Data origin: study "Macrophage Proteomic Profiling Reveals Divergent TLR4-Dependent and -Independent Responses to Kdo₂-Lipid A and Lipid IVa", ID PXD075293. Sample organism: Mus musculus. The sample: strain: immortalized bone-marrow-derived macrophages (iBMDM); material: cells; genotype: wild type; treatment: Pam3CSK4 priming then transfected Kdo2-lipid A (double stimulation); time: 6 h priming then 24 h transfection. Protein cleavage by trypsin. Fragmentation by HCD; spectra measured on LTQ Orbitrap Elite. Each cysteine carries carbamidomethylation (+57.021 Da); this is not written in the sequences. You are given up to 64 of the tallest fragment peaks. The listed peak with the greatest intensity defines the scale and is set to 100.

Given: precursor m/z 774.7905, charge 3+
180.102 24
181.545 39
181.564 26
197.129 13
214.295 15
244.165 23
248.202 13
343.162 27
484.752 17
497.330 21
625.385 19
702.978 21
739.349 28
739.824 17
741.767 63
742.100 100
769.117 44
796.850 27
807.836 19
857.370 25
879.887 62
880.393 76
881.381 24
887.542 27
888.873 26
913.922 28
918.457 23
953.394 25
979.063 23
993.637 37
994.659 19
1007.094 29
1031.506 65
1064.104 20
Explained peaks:
mz,ion
993.637,y9
497.330,y9^2+
625.385,y11^2+ +QQ
1007.094,y19^2+
741.767,y21^3+ +PI
197.129,b2 +VP
887.542,b9
769.117,parent-NH3^3+
742.100,y21^3+ 13C
Call: VPIGPNPVLADQQPLSKPKPVK [possible]